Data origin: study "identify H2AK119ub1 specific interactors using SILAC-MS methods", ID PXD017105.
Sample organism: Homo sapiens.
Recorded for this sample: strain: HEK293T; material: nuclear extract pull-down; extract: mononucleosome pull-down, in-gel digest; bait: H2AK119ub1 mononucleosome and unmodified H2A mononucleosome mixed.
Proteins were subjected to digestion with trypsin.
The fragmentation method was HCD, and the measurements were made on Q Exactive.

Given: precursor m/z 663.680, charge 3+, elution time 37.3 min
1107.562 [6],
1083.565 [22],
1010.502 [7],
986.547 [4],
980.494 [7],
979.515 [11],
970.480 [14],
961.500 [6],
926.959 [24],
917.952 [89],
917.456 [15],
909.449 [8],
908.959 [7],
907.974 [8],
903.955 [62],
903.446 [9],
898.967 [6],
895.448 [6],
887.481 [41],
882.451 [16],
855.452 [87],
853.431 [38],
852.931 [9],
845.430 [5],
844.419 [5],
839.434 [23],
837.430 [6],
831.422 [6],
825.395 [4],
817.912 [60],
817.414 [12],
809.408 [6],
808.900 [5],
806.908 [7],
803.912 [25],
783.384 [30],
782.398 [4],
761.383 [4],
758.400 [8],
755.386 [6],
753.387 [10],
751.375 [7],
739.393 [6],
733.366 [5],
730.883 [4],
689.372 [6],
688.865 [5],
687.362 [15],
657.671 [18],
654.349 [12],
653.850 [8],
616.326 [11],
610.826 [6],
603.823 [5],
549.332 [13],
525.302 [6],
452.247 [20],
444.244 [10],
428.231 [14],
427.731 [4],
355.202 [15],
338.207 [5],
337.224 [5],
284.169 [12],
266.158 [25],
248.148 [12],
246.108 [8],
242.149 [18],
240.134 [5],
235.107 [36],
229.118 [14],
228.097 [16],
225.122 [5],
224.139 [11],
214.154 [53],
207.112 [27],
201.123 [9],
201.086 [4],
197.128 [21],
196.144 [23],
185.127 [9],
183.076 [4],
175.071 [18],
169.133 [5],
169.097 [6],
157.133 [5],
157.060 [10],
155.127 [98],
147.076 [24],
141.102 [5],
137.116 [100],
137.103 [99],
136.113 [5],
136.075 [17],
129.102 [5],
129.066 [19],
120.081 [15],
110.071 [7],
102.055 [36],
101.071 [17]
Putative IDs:
1) SSALR(+10)EEVQSLR(+10)EEAEK(+8) [99%]
Mods: a heavy SILAC label on R5, a heavy SILAC label on R12 and a heavy SILAC label on K17
Formula: C62[13C]18H137N15[15N]10O32
Share of listed intensity explained: 44%
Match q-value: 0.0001
Source protein: Nuclear mitotic apparatus protein 1 (NUMA1, Q14980)
Species: Homo sapiens
Neutral mass: 1988.018 Da
Order not shown by the fragments: L4-R5, S10-R12
Fragment ions: [(137.116, "y1-H2O"), (155.127, "y1"), (917.952, "b16^2"), (817.912, "b14^2"), (853.431, "b15^2"), (102.055, "immonium E"), (783.384, "b7"), (266.158, "y2-H2O"), (147.076, "a2"), (657.671, "parent-H2O^3"), (175.071, "b2"), (101.071, "immonium Q"), (228.097, "b3-H2O"), (882.451, "b8"), (355.202, "y3"), (654.349, "b6"), (284.169, "y2"), (979.515, "y8"), (753.387, "b13^2"), (157.060, "b2-H2O"), (909.449, "b16-NH3^2"), (246.108, "b3"), (907.974, "y15^2"), (806.908, "y13-H2O^2"), (1010.502, "b9"), (809.408, "b14-NH3^2"), (961.500, "y8-H2O"), (755.386, "a7"), (898.967, "y15-H2O^2"), (689.372, "b12^2 M+1"), (525.302, "b5"), (1107.562, "y9"), (688.865, "b12^2"), (808.900, "b14-H2O^2"), (603.823, "y10^2"), (844.419, "b15-H2O^2"), (761.383, "y6-H2O")]